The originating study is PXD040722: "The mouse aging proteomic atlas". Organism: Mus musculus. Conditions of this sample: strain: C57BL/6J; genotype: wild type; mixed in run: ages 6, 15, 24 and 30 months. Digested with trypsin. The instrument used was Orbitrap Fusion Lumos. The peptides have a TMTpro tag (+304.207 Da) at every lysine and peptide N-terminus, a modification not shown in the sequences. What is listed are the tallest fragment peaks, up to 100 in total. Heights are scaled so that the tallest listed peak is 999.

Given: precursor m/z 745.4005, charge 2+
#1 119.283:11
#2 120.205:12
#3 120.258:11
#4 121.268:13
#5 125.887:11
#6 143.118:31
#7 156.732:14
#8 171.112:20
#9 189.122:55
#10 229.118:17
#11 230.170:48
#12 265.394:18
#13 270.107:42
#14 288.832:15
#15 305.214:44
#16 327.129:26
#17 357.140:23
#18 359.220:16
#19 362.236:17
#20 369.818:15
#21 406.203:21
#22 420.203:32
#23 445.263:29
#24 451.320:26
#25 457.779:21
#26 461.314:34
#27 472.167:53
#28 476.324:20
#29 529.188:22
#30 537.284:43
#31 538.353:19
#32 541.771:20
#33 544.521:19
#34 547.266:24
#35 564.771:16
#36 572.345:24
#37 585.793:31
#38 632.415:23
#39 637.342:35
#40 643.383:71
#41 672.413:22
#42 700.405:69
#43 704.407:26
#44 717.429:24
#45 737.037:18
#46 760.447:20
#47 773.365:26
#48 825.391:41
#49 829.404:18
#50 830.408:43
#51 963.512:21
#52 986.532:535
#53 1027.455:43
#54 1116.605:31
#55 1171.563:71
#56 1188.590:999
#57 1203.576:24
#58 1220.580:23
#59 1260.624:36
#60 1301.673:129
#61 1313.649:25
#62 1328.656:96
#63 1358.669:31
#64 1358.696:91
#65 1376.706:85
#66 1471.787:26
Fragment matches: 189.122 = y2, 773.365 = y8, 461.314 = b1, 717.429 = b4, 986.532 = b7, 537.284 = b8++, 1188.590 = b9, 1301.673 = b10, 1358.696 = b11, 171.112 = y2-H2O, 572.345 = b2-NH3, 643.383 = b3-NH3, 700.405 = b4-NH3, 1171.563 = b9-NH3, 585.793 = b9-H2O++, 632.415 = a3, 229.118 = internal DL, 270.107 = internal PGD, 327.129 = internal GPGD, 357.140 = internal PGDS, 472.167 = internal PGDSD, 305.214 = cleaved tag
What it could be: {"RQAGPGDSDLGL": 0.99}
Molecular formula: C56[13C]7H105N17[15N]2O22
Theoretical neutral mass: 1488.7857 Da
Error: +0.5 ppm
Cleavages seen: 7 of 11
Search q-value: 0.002
Species: Mus musculus
Neutral mass: 1488.786 Da
Residues the ladder does not order: Q2-G4, P5-D7